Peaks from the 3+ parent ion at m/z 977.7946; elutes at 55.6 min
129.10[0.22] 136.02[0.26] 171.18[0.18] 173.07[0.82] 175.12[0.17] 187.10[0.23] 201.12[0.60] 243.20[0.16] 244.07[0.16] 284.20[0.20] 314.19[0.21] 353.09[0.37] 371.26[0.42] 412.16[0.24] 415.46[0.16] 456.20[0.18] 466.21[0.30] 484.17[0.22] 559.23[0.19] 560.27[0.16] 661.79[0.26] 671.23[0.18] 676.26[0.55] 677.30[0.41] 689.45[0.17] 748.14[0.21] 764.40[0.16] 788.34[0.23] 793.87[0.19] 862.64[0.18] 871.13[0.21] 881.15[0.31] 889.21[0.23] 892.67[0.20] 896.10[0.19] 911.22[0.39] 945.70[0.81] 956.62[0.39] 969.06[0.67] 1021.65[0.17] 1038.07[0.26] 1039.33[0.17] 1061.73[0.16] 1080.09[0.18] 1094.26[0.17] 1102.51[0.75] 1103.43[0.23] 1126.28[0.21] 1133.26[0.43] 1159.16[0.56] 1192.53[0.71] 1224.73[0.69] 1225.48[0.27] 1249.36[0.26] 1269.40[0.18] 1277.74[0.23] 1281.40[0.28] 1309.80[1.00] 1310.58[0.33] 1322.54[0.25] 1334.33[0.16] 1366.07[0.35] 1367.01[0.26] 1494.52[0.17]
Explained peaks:
1322.54,y11+
661.79,y11++
1494.52,y13+
881.15,y15++
1038.07,y18++
1102.51,y19++
1159.16,y20++
1224.73,y21++
1281.40,y22++
1309.80,y23++
1366.07,y24++
911.22,y24+++
201.12,b2+
314.19,b3+
371.26,b4+
484.17,b5+
956.62,b18++
1133.26,b21++
129.10,y1-H2O+
466.21,b5-H2O+
173.07,a2+
748.14,b14++ or y13++
Putative peptide: SIIGLMIESNIHEGN[Deamidated]QSSEQPRSEM[Oxidation]K
ID confidence: 70%
Could also be: SIIGLMIESNIHEGNQSSEQ[Deamidated]PRSEM[Oxidation]K (confidence 5%)

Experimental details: Protease for the digest: trypsin. Run on Orbitrap Fusion, fragmented with HCD. The fragment scans are low resolution (about ±0.5 m/z).